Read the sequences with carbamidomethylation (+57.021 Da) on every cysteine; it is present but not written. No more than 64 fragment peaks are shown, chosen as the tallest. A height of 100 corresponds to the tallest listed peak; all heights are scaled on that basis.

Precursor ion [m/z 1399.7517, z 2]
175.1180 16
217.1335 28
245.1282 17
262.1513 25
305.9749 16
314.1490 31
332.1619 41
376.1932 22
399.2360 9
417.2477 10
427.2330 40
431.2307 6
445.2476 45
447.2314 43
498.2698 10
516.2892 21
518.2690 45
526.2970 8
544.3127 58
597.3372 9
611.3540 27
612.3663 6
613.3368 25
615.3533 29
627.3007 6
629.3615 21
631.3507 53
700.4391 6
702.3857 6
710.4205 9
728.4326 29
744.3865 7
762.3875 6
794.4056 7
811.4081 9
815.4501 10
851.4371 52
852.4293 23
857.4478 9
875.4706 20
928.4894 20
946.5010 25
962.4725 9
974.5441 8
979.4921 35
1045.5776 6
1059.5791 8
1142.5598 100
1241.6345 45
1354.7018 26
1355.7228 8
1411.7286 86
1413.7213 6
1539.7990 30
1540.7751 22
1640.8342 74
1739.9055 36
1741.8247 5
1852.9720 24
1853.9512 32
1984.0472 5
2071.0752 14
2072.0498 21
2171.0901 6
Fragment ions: 175.1180 y1, 262.1513 y2, 376.1932 y3, 447.2314 y4, 518.2690 y5, 631.3507 y6, 794.4056 y7, 851.4371 y8, 979.4921 y9, 1142.5598 y10, 1241.6345 y11, 1354.7018 y12, 1411.7286 y13, 1539.7990 y14, 1640.8342 y15, 1739.9055 y16, 1852.9720 y17, 1984.0472 y18, 2071.0752 y19, 516.2892 b5, 629.3615 b6, 728.4326 b7, 815.4501 b8, 946.5010 b9, 1059.5791 b10, 245.1282 y2-NH3, 613.3368 y6-H2O, 962.4725 y9-NH3, 1355.7228 y25-NH3++, 498.2698 b5-H2O, 611.3540 b6-H2O, 710.4205 b7-H2O, 928.4894 b9-H2O, 700.4391 a7, 314.1490 PFS-H2O internal, 332.1619 PFS internal, 431.2307 LVSM internal, 445.2476 MLVT internal, 544.3127 PFSLV internal
Candidate sequences:
1) ALPFSLVSMLVTQGLVYQGYLAANSR (near certain, 99%)
Modified residues: none
Formula: C128H204N32O36S
Cleavages seen: 21 of 25
Organism: Homo sapiens
Neutral mass: 2797.489 Da
Order not fixed by the main ion series: A1-S5

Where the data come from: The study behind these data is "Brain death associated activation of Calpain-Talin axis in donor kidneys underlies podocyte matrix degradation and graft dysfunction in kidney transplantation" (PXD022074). The origin of the sample is Homo sapiens. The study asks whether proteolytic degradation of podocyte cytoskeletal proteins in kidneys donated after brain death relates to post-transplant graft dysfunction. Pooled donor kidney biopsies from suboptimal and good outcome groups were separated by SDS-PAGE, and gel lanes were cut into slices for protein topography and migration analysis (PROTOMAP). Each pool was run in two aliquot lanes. Recorded for this sample: run type: fraction series; material: kidney cortex biopsy, pooled; fraction: gel slice 21. Peptides were produced with trypsin as the protease. Instrument | Q Exactive HF.